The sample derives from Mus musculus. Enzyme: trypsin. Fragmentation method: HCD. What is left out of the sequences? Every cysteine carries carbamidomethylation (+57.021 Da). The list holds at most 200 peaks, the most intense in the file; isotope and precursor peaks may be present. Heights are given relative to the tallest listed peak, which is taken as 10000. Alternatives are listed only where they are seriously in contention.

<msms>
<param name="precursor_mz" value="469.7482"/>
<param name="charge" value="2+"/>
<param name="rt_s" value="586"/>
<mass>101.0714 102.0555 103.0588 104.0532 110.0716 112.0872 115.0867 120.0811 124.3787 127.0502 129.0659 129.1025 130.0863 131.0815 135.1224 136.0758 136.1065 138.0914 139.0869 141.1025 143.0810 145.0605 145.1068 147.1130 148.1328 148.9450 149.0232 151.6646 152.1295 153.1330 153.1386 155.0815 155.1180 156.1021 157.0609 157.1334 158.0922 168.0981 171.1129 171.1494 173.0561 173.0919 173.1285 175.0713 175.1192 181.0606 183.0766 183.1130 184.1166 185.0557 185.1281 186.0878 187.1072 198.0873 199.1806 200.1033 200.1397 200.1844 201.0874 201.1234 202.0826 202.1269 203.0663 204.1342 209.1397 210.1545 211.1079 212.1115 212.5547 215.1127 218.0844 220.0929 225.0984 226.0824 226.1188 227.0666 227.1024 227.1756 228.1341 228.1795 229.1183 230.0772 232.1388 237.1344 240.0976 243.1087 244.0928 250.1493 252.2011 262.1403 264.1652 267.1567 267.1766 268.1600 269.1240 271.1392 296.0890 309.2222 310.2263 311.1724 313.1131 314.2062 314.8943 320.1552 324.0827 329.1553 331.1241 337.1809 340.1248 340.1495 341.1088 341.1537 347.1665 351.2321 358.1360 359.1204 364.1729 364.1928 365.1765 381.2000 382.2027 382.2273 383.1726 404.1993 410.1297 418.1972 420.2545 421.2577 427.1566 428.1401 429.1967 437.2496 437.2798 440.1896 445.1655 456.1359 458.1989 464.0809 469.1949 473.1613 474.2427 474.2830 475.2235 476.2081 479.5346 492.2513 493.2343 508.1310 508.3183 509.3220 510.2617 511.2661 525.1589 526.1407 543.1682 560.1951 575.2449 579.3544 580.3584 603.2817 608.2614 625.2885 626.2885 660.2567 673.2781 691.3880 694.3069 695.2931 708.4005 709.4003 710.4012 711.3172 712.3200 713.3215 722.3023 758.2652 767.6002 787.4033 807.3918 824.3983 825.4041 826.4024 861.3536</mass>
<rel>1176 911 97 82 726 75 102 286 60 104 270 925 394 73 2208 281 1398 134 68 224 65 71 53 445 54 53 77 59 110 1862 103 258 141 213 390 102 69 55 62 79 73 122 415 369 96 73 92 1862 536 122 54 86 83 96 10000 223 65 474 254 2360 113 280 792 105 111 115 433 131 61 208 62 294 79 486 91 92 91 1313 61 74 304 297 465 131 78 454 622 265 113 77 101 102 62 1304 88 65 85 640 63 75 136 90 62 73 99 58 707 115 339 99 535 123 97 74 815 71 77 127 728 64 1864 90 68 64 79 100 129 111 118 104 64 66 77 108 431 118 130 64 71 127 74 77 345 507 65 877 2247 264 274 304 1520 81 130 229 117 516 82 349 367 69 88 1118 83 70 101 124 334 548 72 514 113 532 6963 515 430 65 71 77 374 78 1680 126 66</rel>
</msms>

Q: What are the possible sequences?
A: LLSDQNDK(+6) (confidence 99%)

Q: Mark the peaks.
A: 101.07 Q immonium, 135.12 y1-H2O, 136.11 y1-NH3, 153.13 y1, 173.13 LS-CO internal, 175.07 SD-CO internal, 183.11 LS-H2O internal, 184.12 LS-H2O internal 13C, 185.06 SD-H2O internal, 199.18 a2, 200.18 a2 13C, 201.12 LS internal, 202.08 ND-CO internal, 202.13 LS internal 13C, 203.07 SD internal, 215.11 QN-CO internal, 227.18 b2, 228.18 b2 13C, 230.08 ND internal, 243.11 QN internal, 244.09 DQ internal, 250.15 y2-H2O, 268.16 y2, 313.11 SDQ-H2O internal, 314.21 b3, 331.12 SDQ internal, 358.14 DQN internal, 364.19 y3-H2O, 365.18 y3-NH3, 382.20 y3, 404.20 y7-H2O++, 445.17 SDQN internal, 473.16 DQND internal, 492.25 y4-H2O, 493.23 y4-NH3, 510.26 y4, 511.27 y4 13C, 608.26 y5-NH3, 625.29 y5, 626.29 y5 13C, 694.31 y6-H2O, 695.29 y6-NH3, 712.32 y6, 713.32 y6 13C, 807.39 y7-H2O, 825.40 y7, 826.40 y7 13C

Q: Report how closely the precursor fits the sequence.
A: Theory gives m/z 469.7479; the error is then +0.7 ppm.

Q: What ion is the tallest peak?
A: The ion a2 gives the peak at m/z 199.1806; it corresponds to the first 2 residues (LL), charge 1+, minus CO.

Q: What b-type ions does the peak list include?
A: b2 and b3.